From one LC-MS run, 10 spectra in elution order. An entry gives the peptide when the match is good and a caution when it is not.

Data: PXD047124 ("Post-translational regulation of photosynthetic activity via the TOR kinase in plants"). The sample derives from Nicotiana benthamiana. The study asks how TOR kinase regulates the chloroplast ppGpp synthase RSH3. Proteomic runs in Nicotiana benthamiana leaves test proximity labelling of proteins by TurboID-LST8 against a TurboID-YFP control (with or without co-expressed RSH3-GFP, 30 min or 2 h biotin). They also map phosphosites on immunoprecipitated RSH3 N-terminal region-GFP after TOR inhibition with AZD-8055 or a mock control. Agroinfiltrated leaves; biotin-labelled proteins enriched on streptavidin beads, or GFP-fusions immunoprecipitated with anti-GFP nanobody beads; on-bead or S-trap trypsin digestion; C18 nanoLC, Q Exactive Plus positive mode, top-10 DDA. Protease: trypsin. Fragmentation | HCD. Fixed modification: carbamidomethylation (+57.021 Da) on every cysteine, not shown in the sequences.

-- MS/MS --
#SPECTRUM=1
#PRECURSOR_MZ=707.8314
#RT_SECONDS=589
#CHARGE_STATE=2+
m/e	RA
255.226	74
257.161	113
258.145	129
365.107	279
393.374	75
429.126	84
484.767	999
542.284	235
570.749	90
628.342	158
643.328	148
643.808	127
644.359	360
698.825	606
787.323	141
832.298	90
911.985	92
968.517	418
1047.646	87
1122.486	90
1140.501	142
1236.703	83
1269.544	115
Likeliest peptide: ESDDPSRPQQQK
ID confidence: 0.90
Precursor mass error: -0.1 ppm
Stretches of unproven order: E1-D3, P5-R7, P8-Q10, Q11-K12
Peaks accounted for: 257.161 -> y2-18 | 258.145 -> y2-17 | 429.126 -> b4-18 | 484.767 -> y8^2 | 542.284 -> y9^2 | 570.749 -> b10^2 | 628.342 -> y5 | 698.825 -> p-18^2 | 787.323 -> b7 | 968.517 -> y8 | 1122.486 -> b10-18 | 1140.501 -> b10

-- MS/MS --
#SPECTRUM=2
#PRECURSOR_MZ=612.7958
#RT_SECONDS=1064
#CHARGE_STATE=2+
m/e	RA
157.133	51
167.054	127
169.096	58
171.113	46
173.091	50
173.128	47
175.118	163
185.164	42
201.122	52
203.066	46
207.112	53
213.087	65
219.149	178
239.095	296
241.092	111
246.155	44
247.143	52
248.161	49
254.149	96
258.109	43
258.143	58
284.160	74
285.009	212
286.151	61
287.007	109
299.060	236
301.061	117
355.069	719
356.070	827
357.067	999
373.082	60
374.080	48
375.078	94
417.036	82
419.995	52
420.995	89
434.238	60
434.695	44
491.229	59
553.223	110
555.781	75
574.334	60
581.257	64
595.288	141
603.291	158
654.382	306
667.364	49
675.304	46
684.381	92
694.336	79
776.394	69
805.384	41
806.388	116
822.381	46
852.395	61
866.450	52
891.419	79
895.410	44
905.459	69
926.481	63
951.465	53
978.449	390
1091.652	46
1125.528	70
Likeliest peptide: VFSDSDSIQAR
ID confidence: 0.90
Precursor mass error: -1.0 ppm
Stretches of unproven order: S5-D6, S7-Q9
Peaks accounted for: 175.118 -> y1 | 219.149 -> a2 | 246.155 -> y2 | 247.143 -> b2 | 574.334 -> y5 | 776.394 -> y7 | 891.419 -> y8 | 978.449 -> y9 | 1125.528 -> y10

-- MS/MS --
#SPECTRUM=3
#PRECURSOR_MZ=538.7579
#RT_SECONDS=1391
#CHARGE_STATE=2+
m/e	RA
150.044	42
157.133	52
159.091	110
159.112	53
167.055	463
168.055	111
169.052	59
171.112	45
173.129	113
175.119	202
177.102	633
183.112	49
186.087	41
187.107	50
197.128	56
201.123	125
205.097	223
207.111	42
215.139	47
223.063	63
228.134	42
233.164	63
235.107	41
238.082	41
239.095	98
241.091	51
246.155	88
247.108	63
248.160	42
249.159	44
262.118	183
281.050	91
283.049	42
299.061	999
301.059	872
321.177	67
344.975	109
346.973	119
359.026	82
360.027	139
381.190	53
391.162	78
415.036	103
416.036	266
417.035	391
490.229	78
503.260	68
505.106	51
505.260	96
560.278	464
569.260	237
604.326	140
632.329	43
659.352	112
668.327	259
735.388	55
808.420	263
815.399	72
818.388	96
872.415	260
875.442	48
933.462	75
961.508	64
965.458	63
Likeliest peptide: GFGFVTM[+15.9949]SSK
ID confidence: 0.99
Precursor mass error: +0.4 ppm
Stretches of unproven order: G1-F2, T6-M7, S8-K10
Peaks accounted for: 177.102 -> a2 | 205.097 -> b2 | 262.118 -> b3 | 321.177 -> y3 | 505.260 -> y5-64 | 569.260 -> y5 | 604.326 -> y6-64 | 668.327 -> y6 | 808.420 -> y8-64 | 815.399 -> y7 | 872.415 -> y8

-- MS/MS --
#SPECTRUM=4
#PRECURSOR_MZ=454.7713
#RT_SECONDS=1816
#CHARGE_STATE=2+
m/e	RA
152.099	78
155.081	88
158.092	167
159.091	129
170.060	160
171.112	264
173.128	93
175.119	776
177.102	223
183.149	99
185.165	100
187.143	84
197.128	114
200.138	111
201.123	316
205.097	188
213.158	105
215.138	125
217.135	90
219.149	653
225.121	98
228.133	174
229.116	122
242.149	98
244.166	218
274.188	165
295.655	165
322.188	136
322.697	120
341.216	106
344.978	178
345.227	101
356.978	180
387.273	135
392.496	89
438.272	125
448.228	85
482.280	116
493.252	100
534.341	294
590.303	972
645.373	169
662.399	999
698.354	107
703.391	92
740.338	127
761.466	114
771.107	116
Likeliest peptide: FVQFLVR
ID confidence: 0.99
Precursor mass error: +0.1 ppm
Stretches of unproven order: none
Peaks accounted for: 158.092 -> y1-17 | 175.119 -> y1 | 219.149 -> a2 | 274.188 -> y2 | 387.273 -> y3 | 534.341 -> y4 | 645.373 -> y5-17 | 662.399 -> y5 | 761.466 -> y6

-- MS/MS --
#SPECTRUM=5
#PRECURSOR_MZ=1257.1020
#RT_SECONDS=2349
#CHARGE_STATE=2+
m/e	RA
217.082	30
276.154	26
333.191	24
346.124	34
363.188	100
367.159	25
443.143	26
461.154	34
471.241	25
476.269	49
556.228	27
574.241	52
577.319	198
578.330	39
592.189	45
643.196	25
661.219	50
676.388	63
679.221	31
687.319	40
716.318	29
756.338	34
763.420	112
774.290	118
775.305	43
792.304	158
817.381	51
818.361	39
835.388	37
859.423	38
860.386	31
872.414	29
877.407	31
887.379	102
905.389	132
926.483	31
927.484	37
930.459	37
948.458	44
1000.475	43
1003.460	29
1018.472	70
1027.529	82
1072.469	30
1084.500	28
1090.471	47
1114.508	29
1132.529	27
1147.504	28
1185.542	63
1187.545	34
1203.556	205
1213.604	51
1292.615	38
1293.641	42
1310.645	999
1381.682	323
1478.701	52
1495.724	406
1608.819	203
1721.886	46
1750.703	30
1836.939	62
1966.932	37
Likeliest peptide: ISMSEEDLLNAPGETYSVTLSEK
ID confidence: 0.99
Precursor mass error: +0.2 ppm
Stretches of unproven order: I1-E6, G13-E14, E22-K23
Peaks accounted for: 217.082 -> int SE | 276.154 -> y2 | 346.124 -> int SEE | 363.188 -> y3 | 461.154 -> int SEED | 471.241 -> int EDLL | 476.269 -> y4 | 577.319 -> y5 | 676.388 -> y6 | 763.420 -> y7 | 774.290 -> b7-18 | 792.304 -> b7 | 887.379 -> b8-18 | 905.389 -> b8 | 926.483 -> y8 | 1000.475 -> b9-18 | 1018.472 -> b9 | 1027.529 -> y9 | 1114.508 -> b10-18 | 1132.529 -> b10 | 1185.542 -> b11-18 | 1203.556 -> b11 | 1213.604 -> y11 | 1292.615 -> y12-18 | 1293.641 -> y12-17 | 1310.645 -> y12 | 1381.682 -> y13 | 1478.701 -> y14-17 | 1495.724 -> y14 | 1608.819 -> y15 | 1721.886 -> y16 | 1836.939 -> y17

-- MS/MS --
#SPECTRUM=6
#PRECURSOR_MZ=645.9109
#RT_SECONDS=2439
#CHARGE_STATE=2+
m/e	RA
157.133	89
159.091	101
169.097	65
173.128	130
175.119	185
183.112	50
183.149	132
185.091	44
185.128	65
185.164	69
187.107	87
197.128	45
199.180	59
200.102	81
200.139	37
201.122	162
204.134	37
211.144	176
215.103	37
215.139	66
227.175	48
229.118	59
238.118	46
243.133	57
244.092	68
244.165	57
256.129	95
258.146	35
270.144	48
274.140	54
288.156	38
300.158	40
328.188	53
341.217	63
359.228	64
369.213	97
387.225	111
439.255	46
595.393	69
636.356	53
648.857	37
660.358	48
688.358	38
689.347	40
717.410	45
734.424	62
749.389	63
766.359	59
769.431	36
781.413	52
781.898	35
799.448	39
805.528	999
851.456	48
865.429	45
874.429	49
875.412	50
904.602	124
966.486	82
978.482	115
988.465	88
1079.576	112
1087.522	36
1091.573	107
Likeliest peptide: VSSIVPLPLLPR
ID confidence: 0.99
Precursor mass error: +0.1 ppm
Stretches of unproven order: V1-S2, P6-L7, P8-P11
Peaks accounted for: 169.097 -> b2-18 | 175.119 -> y1 | 187.107 -> b2 | 256.129 -> b3-18 | 270.144 -> int SSI-18 | 274.140 -> b3 | 288.156 -> int SSI | 359.228 -> a4 | 369.213 -> b4-18 | 387.225 -> b4 | 595.393 -> y5 | 805.528 -> y7 | 904.602 -> y8

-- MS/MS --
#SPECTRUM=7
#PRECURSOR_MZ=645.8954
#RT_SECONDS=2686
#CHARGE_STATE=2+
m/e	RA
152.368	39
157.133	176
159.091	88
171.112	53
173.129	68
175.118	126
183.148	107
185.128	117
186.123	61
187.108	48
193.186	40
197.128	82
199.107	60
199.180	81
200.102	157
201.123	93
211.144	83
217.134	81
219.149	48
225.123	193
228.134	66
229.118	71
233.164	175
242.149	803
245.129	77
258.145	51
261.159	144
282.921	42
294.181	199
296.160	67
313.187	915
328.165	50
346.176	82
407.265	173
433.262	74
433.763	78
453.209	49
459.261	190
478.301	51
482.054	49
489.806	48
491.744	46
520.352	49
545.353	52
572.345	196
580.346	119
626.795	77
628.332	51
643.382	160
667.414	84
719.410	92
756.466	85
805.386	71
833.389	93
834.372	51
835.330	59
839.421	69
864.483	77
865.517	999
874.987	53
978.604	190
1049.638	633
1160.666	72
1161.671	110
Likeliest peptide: IQALPTFILFK
ID confidence: 0.99
Precursor mass error: +1.2 ppm
Stretches of unproven order: I1-Q2, P5-T6, F10-K11
Peaks accounted for: 157.133 -> int AL-28 | 171.112 -> int PT-28 | 183.148 -> int LP-28 | 185.128 -> int AL | 199.107 -> int PT | 200.102 -> int QA | 211.144 -> int LP | 225.123 -> b2-17 | 233.164 -> int FI-28 | 242.149 -> b2 | 261.159 -> int FI | 294.181 -> y2 | 296.160 -> b3-17 | 313.187 -> b3 | 328.165 -> int PTF-18 | 346.176 -> int PTF | 407.265 -> y3 | 433.262 -> y7^2 | 433.763 -> y7^2 isotope | 459.261 -> int LPTF | 489.806 -> y8^2 | 520.352 -> y4 | 572.345 -> int PTFIL | 580.346 -> y10-18^2 | 667.414 -> y5 | 719.410 -> int PTFILF | 865.517 -> y7 | 978.604 -> y8 | 1049.638 -> y9 | 1160.666 -> y10-17

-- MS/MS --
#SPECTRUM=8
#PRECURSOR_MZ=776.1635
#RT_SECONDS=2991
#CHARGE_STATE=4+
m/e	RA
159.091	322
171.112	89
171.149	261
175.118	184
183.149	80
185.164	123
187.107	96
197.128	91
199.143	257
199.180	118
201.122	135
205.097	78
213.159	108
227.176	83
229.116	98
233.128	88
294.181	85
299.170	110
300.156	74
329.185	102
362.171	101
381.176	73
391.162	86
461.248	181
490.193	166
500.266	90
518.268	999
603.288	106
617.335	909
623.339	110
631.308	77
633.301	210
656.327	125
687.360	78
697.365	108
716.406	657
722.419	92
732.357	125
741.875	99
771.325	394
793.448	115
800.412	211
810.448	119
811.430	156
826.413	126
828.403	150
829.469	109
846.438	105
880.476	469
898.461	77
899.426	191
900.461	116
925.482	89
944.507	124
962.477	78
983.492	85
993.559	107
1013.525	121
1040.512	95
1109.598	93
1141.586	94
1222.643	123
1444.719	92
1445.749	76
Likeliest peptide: VVM[+15.9949]ASDLLALTMLKPPGEFGADIVVGSAQR
ID confidence: 0.70
Other possibilities: VVMASDLLALTM[+15.9949]LKPPGEFGADIVVGSAQR - 0.20
Peaks accounted for for the first candidate: 171.149 -> a2 | 175.118 -> y1 | 199.143 -> b2 | 300.156 -> int ADI | 381.176 -> int PPGE | 391.162 -> int GEFG | 461.248 -> y4 | 500.266 -> y5-18 | 518.268 -> y5 | 617.335 -> y6 | 716.406 -> y7 | 732.357 -> b7 | 800.412 -> y16^2 | 898.461 -> b9-18 | 944.507 -> y9

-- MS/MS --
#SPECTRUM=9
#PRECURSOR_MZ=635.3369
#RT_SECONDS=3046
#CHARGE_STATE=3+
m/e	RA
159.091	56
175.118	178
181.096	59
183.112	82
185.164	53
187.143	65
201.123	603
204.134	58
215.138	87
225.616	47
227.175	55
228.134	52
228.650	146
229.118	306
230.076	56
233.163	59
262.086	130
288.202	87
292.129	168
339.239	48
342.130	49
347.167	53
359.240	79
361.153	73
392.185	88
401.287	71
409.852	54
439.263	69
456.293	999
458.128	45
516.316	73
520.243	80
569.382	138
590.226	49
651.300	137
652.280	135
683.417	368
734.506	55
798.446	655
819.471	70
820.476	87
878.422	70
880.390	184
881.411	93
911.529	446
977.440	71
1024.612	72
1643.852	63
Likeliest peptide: DLYQVNM[+15.9949]ILDNLPALR
ID confidence: 0.99
Precursor mass error: +0.8 ppm
Stretches of unproven order: D1-L2, V5-M7
Peaks accounted for: 175.118 -> y1 | 201.123 -> a2 | 227.175 -> int IL | 228.134 -> int QV | 228.650 -> y4^2 | 229.118 -> b2 | 230.076 -> int DN | 262.086 -> int NM[+15.9949] | 288.202 -> y2 | 292.129 -> int YQ | 359.240 -> y3 | 361.153 -> int VNM[+15.9949] | 392.185 -> b3 | 439.263 -> y4-17 | 456.293 -> y4 | 520.243 -> b4 | 569.382 -> y5 | 683.417 -> y6 | 798.446 -> y7 | 880.390 -> b7 | 911.529 -> y8 | 1024.612 -> y9

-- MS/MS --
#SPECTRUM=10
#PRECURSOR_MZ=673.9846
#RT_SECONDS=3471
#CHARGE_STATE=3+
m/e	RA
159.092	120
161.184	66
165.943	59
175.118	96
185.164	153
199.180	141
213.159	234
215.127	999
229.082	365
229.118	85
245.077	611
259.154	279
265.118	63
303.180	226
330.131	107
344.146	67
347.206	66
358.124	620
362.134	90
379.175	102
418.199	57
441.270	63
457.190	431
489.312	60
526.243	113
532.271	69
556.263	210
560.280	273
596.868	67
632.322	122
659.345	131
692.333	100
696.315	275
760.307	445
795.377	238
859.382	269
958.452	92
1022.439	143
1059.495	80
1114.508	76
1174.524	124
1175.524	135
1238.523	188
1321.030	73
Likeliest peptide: [+42.0106]-ADEVVLLDTYVSM[+15.9949]FGM[+15.9949]R
ID confidence: 0.99
Precursor mass error: -0.5 ppm
Stretches of unproven order: A1-D2, D8-T9, S12-M13, G15-M16
Peaks accounted for: 175.118 -> y1 | 229.082 -> b2 | 330.131 -> a3 | 344.146 -> int DEV | 358.124 -> b3 | 379.175 -> y3 | 441.270 -> int EVVL | 457.190 -> b4 | 526.243 -> y4 | 556.263 -> b5 | 696.315 -> y6-64 | 760.307 -> y6 | 795.377 -> y7-64 | 859.382 -> y7 | 1022.439 -> y8 | 1059.495 -> y9-64 | 1174.524 -> y10-64 | 1175.524 -> y10-64 isotope | 1238.523 -> y10